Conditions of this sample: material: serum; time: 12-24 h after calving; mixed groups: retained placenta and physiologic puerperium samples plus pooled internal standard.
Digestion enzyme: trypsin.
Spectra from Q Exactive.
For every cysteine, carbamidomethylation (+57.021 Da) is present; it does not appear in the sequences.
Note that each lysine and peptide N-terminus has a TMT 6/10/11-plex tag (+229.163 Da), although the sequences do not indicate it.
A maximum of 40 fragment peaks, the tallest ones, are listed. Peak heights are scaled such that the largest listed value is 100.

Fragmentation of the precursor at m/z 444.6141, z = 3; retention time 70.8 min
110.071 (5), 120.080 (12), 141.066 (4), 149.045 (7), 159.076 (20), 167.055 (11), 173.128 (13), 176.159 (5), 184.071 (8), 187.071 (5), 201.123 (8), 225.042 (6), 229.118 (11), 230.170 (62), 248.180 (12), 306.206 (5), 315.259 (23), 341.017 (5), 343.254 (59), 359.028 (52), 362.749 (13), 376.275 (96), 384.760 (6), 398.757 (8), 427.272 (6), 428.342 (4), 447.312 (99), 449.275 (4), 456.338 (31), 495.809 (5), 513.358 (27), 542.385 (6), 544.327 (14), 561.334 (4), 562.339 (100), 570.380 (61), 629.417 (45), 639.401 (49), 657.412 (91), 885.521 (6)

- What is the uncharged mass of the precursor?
  Neutral mass = 3 × (m/z − 1.00728) = 1330.820 Da.

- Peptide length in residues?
  A total of 9 residues.

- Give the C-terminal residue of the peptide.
  Lysine, K.

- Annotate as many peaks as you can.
  y1 +K 376.275, y2 +A 447.312, y3 +D 562.339, b1 +I 343.254, b2 +I 456.338, b3 +G 513.358, b4 +G 570.380, b5 +S 657.412, b7 +LD 885.521, y3-18 544.327, b5-18 639.401, a1 315.259, a2 428.342, a4 542.385, a5 629.417, internal DA-28 159.076, internal SL-28 173.128, internal DA 187.071, internal SL 201.123, internal LD 229.118, cleaved tag 230.170

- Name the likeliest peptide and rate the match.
  IIGGSLDAK
Probability correct: 0.99
Other contenders: -

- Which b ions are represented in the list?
  b1, b2, b3, b4, b5 and b7.

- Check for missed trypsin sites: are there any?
  None were missed.